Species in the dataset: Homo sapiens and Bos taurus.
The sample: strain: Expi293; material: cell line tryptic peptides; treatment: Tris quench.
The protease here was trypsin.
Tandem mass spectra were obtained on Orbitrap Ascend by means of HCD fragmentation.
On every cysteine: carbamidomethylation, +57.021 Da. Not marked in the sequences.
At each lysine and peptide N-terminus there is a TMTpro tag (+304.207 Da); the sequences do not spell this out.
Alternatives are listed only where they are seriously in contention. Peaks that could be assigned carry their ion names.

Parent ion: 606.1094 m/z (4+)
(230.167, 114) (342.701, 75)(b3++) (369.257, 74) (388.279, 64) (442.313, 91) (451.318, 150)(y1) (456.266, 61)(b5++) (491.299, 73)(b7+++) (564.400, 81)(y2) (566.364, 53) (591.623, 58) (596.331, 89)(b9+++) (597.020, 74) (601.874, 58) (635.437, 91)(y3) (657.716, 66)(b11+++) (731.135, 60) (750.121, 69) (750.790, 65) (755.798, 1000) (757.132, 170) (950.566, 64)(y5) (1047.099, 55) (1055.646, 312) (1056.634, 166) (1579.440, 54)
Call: LHELNQKWEALK
Est. probability: 0.99
Next best: nothing close
PTMs: only the fixed ones | Molecular formula: C93[13C]21H184N22[15N]6O28 | Calculated monoisotopic mass: 2420.4362 Da | Precursor mass error: -11.4 ppm | Explained intensity: 23% | Precursor neutral mass: 2420.408 Da